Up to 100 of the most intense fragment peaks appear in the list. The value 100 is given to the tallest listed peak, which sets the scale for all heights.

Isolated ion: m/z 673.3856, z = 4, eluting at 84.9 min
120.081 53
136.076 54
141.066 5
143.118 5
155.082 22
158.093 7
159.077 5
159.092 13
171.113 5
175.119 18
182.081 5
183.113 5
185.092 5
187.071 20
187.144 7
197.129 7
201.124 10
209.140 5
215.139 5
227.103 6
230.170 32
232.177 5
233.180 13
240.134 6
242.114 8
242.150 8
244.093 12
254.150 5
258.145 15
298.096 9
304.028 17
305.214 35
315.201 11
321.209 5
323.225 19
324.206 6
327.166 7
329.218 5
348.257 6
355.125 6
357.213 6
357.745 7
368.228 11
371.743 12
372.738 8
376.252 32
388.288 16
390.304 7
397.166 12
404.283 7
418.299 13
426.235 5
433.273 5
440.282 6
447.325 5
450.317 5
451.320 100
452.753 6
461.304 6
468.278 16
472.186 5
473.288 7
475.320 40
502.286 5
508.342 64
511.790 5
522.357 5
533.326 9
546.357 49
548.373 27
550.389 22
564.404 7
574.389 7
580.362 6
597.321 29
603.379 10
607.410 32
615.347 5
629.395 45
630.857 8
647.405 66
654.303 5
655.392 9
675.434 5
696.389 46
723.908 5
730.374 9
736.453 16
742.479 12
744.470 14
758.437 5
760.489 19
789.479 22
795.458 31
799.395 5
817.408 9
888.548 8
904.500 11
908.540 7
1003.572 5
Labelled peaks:
y1 +K[TMTpro]	451.320
y2 +G	508.342
y3 +V	607.410
y4 +H	744.470
y4++	372.738
y5 +C[Carbamidomethyl]	904.500
y5++	452.753
y6 +V	1003.572
y6++	502.286
y9++ +TGV	630.857
y11++ +SV	723.908
b1 +[TMTpro]-A	376.252
b2 +V	475.320
b3 +A	546.357
b4 +T	647.405
b5 +L	760.489
b6 +Q	888.548
b4-H2O	629.395
b5-H2O	742.479
a1	348.257
a2	447.325
int(GLS-H2O)	240.134
int(GEG)	244.093
int(GLS)	258.145
int(GLSV)	357.213
int(VC[Carbamidomethyl]H)	397.166
intact tag	305.214
Match: [TMTpro]-AVATLQGEGLSVTGVVC[Carbamidomethyl]HVGK[TMTpro] 99%
PTMs: a TMTpro tag on the N-terminus, carbamidomethylation on C17 and a TMTpro tag on K21 | Molecular formula: C105[13C]14H202N28[15N]4O35S | Calculated mass: 2689.5082 Da | Precursor mass error: +1.9 ppm | Explained intensity: 43% | Backbone bonds with an ion: 14 of 20 | Protein's organism: Rattus norvegicus | Observed mass: 2689.513 Da
Probable second peptide in the scan: [TMTpro]-YEVVLSPGMGEVK[TMTpro] (3+, m/z 672.72): y2 550.389, b2 597.321, b3 696.389, y4 736.453, b4 795.458, b5 908.540

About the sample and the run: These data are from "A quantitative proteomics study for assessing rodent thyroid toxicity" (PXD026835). Biological source: Rattus norvegicus. Sample conditions: strain: Wistar (RjHan:WI), male; material: liver; fraction: 2. Proteins were subjected to digestion with trypsin. Fragmentation by HCD; spectra measured on Q Exactive HF.